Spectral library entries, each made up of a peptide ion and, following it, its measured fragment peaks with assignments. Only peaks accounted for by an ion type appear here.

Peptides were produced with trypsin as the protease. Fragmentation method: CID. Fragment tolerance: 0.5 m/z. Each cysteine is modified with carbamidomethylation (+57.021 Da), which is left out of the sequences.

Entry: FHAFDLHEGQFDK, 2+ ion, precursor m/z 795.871
285.08: 88 (b2),
356.08: 48 (b3),
590.03: 23 (a5),
594.10: 47 (y5),
618.05: 46 (b5),
722.30: 97 (y12^2),
723.06: 100 (y6),
724.01: 31 (y6 M+1),
731.33: 68 (b6),
860.13: 56 (y7),
868.26: 29 (b7),
973.25: 73 (y8),
1088.23: 51 (y9),
1235.14: 60 (y10),
1236.11: 37 (y10 M+1),
1306.24: 69 (y11),
1307.21: 66 (y11 M+1)
Conf.: very high